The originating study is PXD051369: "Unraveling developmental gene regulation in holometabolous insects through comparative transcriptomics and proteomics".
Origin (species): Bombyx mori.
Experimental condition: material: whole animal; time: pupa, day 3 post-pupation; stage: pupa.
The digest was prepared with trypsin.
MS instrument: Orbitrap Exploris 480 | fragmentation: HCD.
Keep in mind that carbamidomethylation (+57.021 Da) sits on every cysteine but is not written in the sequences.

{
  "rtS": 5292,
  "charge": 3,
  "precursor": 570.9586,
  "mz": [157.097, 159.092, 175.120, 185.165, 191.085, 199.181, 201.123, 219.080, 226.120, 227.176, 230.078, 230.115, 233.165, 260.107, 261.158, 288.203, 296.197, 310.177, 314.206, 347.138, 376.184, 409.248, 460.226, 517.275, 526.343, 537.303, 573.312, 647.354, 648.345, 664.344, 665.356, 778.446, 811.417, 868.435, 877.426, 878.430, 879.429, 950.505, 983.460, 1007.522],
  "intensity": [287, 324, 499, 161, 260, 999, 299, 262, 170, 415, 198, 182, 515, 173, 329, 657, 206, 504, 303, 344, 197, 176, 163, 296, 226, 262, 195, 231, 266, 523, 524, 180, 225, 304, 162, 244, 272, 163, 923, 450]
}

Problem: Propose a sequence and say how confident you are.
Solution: IISMQMGGDLQQVYK
How sure: almost certain, 99%

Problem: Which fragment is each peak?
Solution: y2 +YK (310.177) | y3 +V (409.248) | y4 +Q (537.303) | y5 +Q (665.356) | y6 +L (778.446) | y8 +GD (950.505) | y9 +G (1007.522) | b2 +II (227.176) | b3 +S (314.206) | b5 +MQ (573.312) | y5-NH3 (648.345) | b3-H2O (296.197) | a2 (199.181) | GGD internal (230.078) | SMQ internal (347.138) | ISMQ internal (460.226)

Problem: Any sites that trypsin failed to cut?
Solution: No.